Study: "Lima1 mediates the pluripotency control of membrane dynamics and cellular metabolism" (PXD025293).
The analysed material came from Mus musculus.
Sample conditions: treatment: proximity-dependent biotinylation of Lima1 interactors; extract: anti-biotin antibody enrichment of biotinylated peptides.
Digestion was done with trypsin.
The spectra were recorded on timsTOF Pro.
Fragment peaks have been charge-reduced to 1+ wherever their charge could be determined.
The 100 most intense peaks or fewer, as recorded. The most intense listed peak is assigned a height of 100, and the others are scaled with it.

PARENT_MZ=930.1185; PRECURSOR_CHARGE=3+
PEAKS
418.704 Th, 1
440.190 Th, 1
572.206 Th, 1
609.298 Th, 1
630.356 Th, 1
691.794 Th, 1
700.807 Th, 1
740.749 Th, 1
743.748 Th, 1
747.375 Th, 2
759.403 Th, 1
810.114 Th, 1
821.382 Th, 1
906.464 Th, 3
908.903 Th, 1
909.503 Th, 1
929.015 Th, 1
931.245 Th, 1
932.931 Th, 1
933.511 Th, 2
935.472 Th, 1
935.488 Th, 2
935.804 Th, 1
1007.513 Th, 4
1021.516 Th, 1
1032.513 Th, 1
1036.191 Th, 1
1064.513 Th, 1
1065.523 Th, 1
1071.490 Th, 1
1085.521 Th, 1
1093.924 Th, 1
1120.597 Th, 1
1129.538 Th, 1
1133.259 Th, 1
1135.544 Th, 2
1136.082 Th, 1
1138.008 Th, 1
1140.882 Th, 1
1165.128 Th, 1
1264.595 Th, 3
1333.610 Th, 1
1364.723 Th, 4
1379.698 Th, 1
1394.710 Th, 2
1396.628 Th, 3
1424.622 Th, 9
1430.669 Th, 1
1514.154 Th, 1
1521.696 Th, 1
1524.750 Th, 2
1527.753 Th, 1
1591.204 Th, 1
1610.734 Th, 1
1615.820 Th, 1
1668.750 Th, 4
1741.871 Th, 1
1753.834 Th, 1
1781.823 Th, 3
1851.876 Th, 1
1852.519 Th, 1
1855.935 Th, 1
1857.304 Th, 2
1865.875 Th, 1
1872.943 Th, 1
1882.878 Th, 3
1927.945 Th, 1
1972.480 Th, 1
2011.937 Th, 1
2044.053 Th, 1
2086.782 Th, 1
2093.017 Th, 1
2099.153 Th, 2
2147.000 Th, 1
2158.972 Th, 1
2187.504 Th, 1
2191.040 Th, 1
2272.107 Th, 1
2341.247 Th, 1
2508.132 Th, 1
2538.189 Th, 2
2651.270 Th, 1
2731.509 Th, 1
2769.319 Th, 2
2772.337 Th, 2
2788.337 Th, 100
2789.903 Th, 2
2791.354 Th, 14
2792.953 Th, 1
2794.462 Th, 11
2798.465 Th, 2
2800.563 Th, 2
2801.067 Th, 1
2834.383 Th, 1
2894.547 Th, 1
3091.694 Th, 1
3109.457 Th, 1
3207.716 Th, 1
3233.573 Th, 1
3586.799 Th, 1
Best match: HLAEFTHVEAEC[Carbamidomethyl]PFLTFEDLLNR
Conf.: 90%
Molecular formula: C126H186N32O38S
Monoisotopic mass: 2787.3327 Da
Precursor mass error: +0.4 ppm
Explained intensity: 63%
Backbone bonds with an ion: 14 of 22
Residues whose order the peaks leave open: A3-F5, T6-H7, P13-F14, D19-R23
Peak assignments:
418.704: b7++
630.356: y5
759.403: y6
906.464: y7
932.931: b16-H2O++
935.472: b8
1007.513: y8
1064.513: b9
1065.523: b9 isotope
1120.597: y9
1135.544: b10
1264.595: b11
1364.723: y11
1396.628: a12
1424.622: b12
1524.750: y12
1668.750: b14
1753.834: a15
1781.823: b15
1882.878: b16
2011.937: b17-H2O
2158.972: b18
2191.040: y18
2538.189: y21
2651.270: y22
2788.337: p